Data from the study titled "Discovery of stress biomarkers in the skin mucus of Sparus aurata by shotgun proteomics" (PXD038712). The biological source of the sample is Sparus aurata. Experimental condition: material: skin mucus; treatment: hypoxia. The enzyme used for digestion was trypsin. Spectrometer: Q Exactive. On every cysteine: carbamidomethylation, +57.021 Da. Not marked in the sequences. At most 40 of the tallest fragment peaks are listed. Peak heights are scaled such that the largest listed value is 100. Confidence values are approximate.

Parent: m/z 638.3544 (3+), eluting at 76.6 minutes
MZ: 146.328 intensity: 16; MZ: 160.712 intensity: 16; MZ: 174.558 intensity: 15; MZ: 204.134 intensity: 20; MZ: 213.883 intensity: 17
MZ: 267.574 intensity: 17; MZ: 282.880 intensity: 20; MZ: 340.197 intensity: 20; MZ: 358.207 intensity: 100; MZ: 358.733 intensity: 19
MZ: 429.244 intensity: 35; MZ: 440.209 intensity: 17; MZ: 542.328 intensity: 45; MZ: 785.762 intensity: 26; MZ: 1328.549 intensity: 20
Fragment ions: 204.134: y2 | 340.197: y4-H2O | 358.207: y4 | 429.244: y5 | 542.328: y6
Best candidate: ITKPGAVDFSNQLLAPGGK, probability 60%